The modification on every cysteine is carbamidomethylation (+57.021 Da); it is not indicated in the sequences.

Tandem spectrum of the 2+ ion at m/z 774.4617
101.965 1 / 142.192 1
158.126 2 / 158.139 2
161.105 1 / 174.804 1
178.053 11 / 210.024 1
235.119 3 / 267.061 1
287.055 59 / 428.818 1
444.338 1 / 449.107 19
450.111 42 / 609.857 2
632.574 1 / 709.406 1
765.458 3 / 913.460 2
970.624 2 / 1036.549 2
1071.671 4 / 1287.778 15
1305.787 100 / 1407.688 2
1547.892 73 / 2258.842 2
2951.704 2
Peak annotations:
m/z 1305.787: y12
m/z 1287.778: y12-H2O
m/z 1071.671: y10
m/z 765.458: precursor-H2O 2+
m/z 970.624: y9
m/z 709.406: y13-NH3 2+
Call: IEPHTGLLLLSVQK
Chance of being right: 60%
Close rivals: anything else (40%)
Neutral mass: 1546.909 Da

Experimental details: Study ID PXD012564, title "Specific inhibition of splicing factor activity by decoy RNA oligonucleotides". The sample is from Homo sapiens. Conditions of this sample: strain: HEK293; material: nuclear extract; extract: biotinylated RNA oligonucleotide pull-down. Protease: trypsin. For these measurements the instrument was Q Exactive. Processing: isotope clusters collapsed and converted to charge 1; other peaks left as measured.